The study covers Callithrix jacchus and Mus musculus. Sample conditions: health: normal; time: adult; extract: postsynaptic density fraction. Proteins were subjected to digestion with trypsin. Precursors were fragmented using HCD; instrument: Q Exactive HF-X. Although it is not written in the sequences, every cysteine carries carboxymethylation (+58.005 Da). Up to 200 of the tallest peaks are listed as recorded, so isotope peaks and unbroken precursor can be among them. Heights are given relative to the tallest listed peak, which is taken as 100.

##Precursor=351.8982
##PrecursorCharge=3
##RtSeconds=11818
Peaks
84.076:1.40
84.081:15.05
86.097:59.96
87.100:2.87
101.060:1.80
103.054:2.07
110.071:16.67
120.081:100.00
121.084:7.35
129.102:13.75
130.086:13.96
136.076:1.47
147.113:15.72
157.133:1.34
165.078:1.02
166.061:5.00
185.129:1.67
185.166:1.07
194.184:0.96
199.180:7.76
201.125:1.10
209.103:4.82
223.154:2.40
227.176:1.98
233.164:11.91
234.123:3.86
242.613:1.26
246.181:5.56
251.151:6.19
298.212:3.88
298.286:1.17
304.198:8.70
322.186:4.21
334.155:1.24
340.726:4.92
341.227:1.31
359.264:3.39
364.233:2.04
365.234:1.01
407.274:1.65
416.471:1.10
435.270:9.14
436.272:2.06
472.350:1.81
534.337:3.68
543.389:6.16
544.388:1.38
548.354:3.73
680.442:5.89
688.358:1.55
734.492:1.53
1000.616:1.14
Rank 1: FIIHALLVK
P(correct): 0.99
Alternatives: nothing close
Mods: none
Elemental formula: C53H88N12O10
Calculated mass: 1052.6746 Da
Precursor mass error: -1.8 ppm
Share of listed intensity explained: 88%
Backbone bonds with an ion: 6 of 8
Neutral mass: 1052.673 Da
Specificity: one end was not made by the enzyme
Order not fixed by the main ion series: F1-I3
Peak identities: 84.08: K-NH3 immonium, 86.10: L/I immonium, 87.10: L/I immonium isotope, 110.07: H immonium, 120.08: F immonium, 121.08: F immonium isotope, 129.10: y1-H2O, 130.09: y1-NH3, 147.11: y1, 157.13: internal-AL-CO, 185.13: internal-AL, 199.18: internal-II-CO, 209.10: internal-HA, 223.15: internal-IH-CO, 227.18: internal-II, 233.16: a2, 246.18: y2, 251.15: internal-IH, 298.21: internal-ALL, 322.19: internal-IHA, 340.73: y6^2, 341.23: y6^2 isotope, 359.26: y3, 364.23: internal-IIH, 365.23: internal-IIH isotope, 435.27: internal-IIHA, 436.27: internal-IIHA isotope, 472.35: y4, 543.39: y5, 544.39: y5 isotope, 680.44: y6